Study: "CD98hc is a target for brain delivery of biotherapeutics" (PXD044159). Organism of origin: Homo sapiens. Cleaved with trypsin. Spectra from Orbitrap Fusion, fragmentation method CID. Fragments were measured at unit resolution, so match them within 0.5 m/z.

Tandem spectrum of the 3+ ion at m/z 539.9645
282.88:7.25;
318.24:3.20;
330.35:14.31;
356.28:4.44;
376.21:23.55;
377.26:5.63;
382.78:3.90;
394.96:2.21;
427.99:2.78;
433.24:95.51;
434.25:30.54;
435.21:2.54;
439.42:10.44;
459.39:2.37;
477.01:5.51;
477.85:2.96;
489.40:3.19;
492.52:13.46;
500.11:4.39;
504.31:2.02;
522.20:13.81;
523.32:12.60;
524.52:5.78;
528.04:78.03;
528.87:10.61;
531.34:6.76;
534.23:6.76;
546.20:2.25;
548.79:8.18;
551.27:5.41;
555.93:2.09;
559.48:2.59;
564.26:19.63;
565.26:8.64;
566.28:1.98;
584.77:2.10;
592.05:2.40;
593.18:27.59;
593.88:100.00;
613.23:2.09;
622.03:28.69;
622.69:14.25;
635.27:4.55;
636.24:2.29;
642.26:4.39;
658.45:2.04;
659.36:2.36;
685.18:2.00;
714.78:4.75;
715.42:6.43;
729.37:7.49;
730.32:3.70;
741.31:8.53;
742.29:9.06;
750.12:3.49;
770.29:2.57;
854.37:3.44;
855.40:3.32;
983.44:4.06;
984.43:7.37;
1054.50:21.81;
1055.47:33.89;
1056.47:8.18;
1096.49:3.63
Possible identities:
1) IGEAEAAVIEAMGK[TMT6plex] 0.99
Mods: a TMT 6/10/11-plex tag on K14
Error: +4.3 ppm
Backbone bonds with an ion: 8 of 13
Protein match: Flotillin-2 (FLOT2, Q14254)
Species: Homo sapiens
Measured neutral mass: 1616.872 Da
Peak assignments:
m/z 376.21: y1
m/z 377.26: y1+i
m/z 433.24: y2
m/z 434.25: y2+i
m/z 439.42: y6^2
m/z 492.52: b10^2
m/z 500.11: b5
m/z 528.04: b11^2
m/z 564.26: y3
m/z 565.26: y3+i
m/z 593.18: b12^2
m/z 622.03: b13^2
m/z 635.27: y4
m/z 636.24: y4+i
m/z 642.26: b7
m/z 741.31: b8
m/z 854.37: b9
m/z 983.44: b10
m/z 1054.50: b11